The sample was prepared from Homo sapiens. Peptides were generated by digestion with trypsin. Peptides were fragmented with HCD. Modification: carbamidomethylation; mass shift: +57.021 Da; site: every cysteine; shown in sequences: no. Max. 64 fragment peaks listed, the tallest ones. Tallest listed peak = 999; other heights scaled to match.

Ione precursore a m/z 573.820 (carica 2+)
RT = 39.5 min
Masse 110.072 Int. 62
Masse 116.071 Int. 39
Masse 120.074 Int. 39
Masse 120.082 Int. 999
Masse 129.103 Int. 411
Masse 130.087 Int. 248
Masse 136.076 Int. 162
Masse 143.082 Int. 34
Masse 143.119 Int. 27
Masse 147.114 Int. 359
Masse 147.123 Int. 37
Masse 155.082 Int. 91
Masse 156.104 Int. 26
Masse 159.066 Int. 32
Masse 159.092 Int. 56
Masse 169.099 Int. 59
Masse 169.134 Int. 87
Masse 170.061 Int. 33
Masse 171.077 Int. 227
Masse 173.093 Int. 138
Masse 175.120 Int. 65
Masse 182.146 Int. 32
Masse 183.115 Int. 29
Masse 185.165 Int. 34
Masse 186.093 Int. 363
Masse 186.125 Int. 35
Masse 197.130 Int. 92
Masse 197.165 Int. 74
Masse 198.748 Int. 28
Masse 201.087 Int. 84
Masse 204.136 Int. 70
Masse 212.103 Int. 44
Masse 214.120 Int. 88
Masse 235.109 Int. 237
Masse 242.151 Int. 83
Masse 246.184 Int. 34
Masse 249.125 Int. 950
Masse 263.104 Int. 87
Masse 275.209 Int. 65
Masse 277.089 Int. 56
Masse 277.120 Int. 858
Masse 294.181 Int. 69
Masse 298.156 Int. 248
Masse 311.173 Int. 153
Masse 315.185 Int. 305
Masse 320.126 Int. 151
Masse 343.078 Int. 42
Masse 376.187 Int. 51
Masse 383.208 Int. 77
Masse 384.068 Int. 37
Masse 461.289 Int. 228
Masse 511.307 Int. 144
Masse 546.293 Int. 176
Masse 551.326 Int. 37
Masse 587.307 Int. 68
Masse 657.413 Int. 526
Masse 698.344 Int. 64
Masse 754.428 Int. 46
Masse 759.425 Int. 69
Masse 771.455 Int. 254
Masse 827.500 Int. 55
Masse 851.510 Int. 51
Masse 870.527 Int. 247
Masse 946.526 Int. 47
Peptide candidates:
#1 FEVNPVWKK, probability 99%
Modified residues: none | Monoisotopic mass: 1145.6233 Da | Bond coverage: 6 of 8 | From protein: CTP synthase 1 (CTPS1, P17812) | Taxon: Homo sapiens | Neutral mass: 1145.625 Da
Ion assignments: imm(F) = 120.082; y1-H2O = 129.103; y1-NH3 = 130.087; y1 = 147.114; imm(W) = 159.092; PV-CO internal = 169.134; VN-CO internal = 186.125; PV internal = 197.130; NP internal = 212.103; VN internal = 214.120; a2 = 249.125; y2 = 275.209; b2 = 277.120; VNP internal = 311.173; WK internal = 315.185; b3 = 376.187; PVW internal = 383.208; y3 = 461.289; PVWK internal = 511.307; y5 = 657.413; y6-NH3 = 754.428; y6 = 771.455; y7 = 870.527